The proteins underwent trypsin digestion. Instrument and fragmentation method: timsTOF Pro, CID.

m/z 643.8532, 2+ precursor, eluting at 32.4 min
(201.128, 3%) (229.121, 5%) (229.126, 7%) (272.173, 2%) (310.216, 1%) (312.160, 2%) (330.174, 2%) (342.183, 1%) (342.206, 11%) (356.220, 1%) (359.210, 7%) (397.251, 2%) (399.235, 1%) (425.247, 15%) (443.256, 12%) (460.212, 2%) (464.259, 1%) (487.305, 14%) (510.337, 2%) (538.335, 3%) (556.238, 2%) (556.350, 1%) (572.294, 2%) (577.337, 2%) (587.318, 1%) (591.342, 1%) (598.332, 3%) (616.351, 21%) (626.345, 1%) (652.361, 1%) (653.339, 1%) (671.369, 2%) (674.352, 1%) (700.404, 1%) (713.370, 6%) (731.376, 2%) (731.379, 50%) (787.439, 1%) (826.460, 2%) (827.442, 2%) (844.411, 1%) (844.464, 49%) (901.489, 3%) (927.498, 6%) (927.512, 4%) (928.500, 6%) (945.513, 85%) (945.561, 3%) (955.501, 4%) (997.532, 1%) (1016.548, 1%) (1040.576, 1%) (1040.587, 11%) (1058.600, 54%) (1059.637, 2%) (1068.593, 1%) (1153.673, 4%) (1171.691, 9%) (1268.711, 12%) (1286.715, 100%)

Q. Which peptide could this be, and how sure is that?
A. DLLTLDEKSPR (confident)

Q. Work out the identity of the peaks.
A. {"a2": 201.128, "b2": 229.121, "y2": 272.173, "y3-NH3": 342.183, "b3": 342.206, "y3": 359.210, "b4-H2O": 425.247, "b4": 443.256, "internal-DEKS": 460.212, "y8-H2O++": 464.259, "y4": 487.305, "b5-H2O": 538.335, "y10-H2O++": 577.337, "y5-H2O": 598.332, "y5": 616.351, "b6": 671.369, "y6-H2O": 713.370, "y6": 731.376, "y7-H2O": 826.460, "y7-NH3": 827.442, "y7": 844.464, "y8-H2O": 927.498, "b8": 928.500, "y8": 945.513, "b9-H2O": 997.532, "y9-H2O": 1040.576, "y9": 1058.600, "y10-H2O": 1153.673, "y10": 1171.691, "prec": 1286.715}

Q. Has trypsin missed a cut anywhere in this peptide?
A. Missed cleavage count: 1; located after K8.

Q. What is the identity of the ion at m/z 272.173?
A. m/z 272.173 is y2: the last 2 residues (PR), charge 1+.